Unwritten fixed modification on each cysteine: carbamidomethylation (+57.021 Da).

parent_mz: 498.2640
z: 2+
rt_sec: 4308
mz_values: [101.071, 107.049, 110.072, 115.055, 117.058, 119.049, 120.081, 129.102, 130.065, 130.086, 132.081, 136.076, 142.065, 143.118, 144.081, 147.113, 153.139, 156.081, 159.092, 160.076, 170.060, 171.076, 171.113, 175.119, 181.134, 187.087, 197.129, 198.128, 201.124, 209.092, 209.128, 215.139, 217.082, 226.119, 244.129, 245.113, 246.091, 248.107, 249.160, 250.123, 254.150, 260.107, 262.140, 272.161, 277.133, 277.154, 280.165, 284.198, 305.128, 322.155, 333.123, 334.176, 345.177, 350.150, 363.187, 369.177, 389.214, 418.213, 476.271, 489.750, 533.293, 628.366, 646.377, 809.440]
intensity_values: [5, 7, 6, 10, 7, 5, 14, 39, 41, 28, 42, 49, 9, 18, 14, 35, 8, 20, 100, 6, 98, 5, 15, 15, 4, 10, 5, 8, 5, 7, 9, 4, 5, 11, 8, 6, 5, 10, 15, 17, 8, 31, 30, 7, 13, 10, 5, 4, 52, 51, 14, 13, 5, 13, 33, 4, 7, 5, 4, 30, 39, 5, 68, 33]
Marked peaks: y1 +K (147.113), y2 +D (262.140), y3 +T (363.187), y4 +L (476.271), y5 +G (533.293), y6 +L (646.377), y7 +Y (809.440), b2 +WY (350.150), y1-H2O (129.102), y1-NH3 (130.086), y2-H2O (244.129), y2-NH3 (245.113), y3-H2O (345.177), y6-H2O (628.366), a2 (322.155), parent-NH3^2 (489.750), internal-LG-CO (143.118), internal-LG (171.113), internal-LT-H2O (197.129), internal-LT (215.139), internal-TD (217.082), internal-YL-CO (249.160), internal-GLT-H2O (254.150), internal-GLT (272.161), internal-YL (277.154), internal-LGL (284.198), internal-YLG (334.176), imm. Y (136.076), imm. W (159.092)
Possible peptides:
1. WYLGLTDK (firm, 99%)
Molecular formula: C48H70N10O13
Error: +1.1 ppm
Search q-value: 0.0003

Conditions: Sample organism: Brugia malayi. Peptides were generated by digestion with trypsin. Which instrument and fragmentation? Q Exactive and HCD.